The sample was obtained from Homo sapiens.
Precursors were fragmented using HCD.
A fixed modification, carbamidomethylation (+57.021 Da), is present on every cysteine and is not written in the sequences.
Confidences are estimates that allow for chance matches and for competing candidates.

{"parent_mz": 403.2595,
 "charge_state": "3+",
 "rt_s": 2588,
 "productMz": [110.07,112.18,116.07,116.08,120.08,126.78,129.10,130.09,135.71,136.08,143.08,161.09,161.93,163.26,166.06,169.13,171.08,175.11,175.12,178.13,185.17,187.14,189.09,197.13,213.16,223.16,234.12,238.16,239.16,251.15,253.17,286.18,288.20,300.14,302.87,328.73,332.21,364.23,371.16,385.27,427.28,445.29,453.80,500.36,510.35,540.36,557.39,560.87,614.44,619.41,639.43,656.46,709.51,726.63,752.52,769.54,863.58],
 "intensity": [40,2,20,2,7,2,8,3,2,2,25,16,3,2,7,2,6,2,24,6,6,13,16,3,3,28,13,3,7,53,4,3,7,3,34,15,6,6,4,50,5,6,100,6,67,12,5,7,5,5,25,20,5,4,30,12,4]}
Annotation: 175.12 y1 +R, 288.20 y2 +L, 557.39 y4 +LR, 656.46 y5 +V, 328.73 y5++, 769.54 y6 +L, 385.27 y6++, 453.80 y7++ +H, 302.87 y7+++, 510.35 y8++ +L, 560.87 y9++ +T, 189.09 b2 +ST, 427.28 y3-NH3, 540.36 y4-NH3, 639.43 y5-NH3, 752.52 y6-NH3, 445.29 y7-NH3++, 171.08 b2-H2O, 161.09 a2, 185.17 LV-CO internal, 213.16 LV internal, 223.16 LH-CO internal, 251.15 LH internal, 364.23 LHL internal, 110.07 immonium H
Best match: STLHLVLRLR - secure, 99%
Molecular formula: C54H98N18O13
Monoisotopic mass: 1206.7561 Da
Precursor error: +0.5 ppm
Matched intensity: 77%
Backbone bonds with an ion: 8 of 9
Measured neutral mass: 1206.757 Da